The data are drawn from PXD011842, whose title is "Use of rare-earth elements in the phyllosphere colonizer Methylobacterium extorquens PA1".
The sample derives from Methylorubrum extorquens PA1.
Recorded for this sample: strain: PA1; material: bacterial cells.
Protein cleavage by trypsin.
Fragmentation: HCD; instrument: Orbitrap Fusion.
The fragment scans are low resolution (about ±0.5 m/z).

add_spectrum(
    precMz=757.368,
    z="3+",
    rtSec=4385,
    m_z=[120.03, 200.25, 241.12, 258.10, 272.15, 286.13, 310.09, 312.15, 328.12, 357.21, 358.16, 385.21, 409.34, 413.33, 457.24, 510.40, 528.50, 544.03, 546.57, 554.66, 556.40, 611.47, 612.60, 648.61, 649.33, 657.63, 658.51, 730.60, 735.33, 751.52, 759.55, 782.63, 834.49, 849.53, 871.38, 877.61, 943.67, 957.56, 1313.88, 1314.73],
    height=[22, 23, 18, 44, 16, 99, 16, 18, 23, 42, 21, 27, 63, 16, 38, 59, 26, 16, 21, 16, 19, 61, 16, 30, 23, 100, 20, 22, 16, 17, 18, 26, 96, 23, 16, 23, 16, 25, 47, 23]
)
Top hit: N(deam)GIVC(cam)NANIPTEEVFTTPHR, probability 85%
Formula: C97H152N28O33S; Share of listed intensity explained: 55%; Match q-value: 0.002; Residues whose order the peaks leave open: N1-I3, C5-A7, N8-I9, P10-F15, H19-R20
Explained peaks:
y11++ 657.63
b3 286.13
y3 409.34
y5 611.47
y4 510.40
y11 1313.88
a3 258.10
y11-H2O++ 648.61
b4 385.21
b9 957.56
y11 13C 1314.73
b7 730.60
immonium F 120.03
y2 312.15
precursor-H2O+++ 751.52
y16++ 943.67
y5 13C 612.60